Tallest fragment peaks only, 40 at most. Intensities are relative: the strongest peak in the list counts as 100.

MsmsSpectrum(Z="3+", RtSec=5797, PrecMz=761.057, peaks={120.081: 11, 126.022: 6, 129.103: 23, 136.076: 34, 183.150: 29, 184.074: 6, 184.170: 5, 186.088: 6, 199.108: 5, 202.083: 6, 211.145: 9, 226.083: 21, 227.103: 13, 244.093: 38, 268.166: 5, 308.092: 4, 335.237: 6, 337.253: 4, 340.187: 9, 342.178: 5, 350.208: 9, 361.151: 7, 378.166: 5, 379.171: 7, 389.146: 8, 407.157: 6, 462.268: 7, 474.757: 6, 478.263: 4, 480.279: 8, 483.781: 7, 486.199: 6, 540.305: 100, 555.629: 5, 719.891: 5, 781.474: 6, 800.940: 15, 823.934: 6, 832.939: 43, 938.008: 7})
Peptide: ENYPIPELGPNDVLLKM(+15.99)HSV
Confidence in the match: highly likely
Molecular formula: C102H161N25O32S
Calculated mass: 2280.1460 Da
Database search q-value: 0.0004
Protein match: Sorbitol dehydrogenase (Sord, Q64442)
Position in protein: 23-42
Protein's organism: Mus musculus
Peaks accounted for: Imm-Y at 136.076; b2-H2O at 226.083; b2 at 244.093; internal-LGP at 268.166; internal-IPE at 340.187; y3 at 342.178; b3-H2O at 389.146; b3 at 407.157; b4-H2O at 486.199; y13(2+) at 719.891; y15-CH4SO(2+) at 800.940; y15-H2O(2+) at 823.934; y15(2+) at 832.939; y17(2+) at 938.008

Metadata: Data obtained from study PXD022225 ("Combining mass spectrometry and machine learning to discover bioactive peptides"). The biological source of the sample is Mus musculus. Protease digestion: not performed. Fragmentation method: HCD.